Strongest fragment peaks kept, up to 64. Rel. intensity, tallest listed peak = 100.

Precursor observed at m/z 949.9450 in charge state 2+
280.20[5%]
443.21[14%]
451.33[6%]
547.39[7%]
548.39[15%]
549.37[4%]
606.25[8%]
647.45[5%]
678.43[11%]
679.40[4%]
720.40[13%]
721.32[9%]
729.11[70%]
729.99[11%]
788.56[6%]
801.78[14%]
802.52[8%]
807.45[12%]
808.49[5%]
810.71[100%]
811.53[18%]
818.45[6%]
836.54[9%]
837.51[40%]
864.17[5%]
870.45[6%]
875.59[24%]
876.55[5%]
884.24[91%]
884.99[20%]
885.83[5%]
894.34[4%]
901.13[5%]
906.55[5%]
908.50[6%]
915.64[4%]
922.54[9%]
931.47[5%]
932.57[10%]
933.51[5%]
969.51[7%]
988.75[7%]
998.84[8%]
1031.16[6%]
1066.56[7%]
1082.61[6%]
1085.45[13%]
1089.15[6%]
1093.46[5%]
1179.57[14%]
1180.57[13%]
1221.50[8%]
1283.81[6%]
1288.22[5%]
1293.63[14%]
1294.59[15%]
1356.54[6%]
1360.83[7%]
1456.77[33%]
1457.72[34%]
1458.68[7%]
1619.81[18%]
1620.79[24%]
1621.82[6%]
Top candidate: [TMTpro]-ELMEGSDLNYYFN [99%]
Molecular formula: C79[13C]7H124N16[15N]2O28S
Precursor error: +1.4 ppm
Intensity explained: 27%
Bonds covered: 8 of 12
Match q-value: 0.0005
Species: Homo sapiens
Neutral mass: 1897.875 Da
Cleavage: one end was not made by the enzyme
Order not fixed by the main ion series: E1-L2, G5-D7, F12-N13
Ion assignments: 280.20 is y2, 443.21 is y3, 547.39 is b2, 606.25 is y4, 678.43 is b3, 679.40 is b3 13C, 720.40 is y5, 807.45 is b4, 808.49 is b4 13C, 836.54 is a5, 931.47 is y7-NH3, 1066.56 is b7, 1179.57 is b8, 1221.50 is y10, 1293.63 is b9, 1294.59 is b9 13C, 1456.77 is b10, 1457.72 is b10 13C, 1619.81 is b11

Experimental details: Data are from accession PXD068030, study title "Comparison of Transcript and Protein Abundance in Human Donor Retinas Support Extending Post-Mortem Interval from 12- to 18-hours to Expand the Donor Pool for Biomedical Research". The sample derives from Homo sapiens. The sample: material: retina (macular punch inferior to fovea); mixed in multiplex: post-mortem interval 12 h and 18 h, 7 donors; fraction: high pH fraction 22% acetonitrile. For digestion, trypsin was used. Measured on Orbitrap Eclipse (CID). MS2 resolution: low (0.5 m/z tolerance).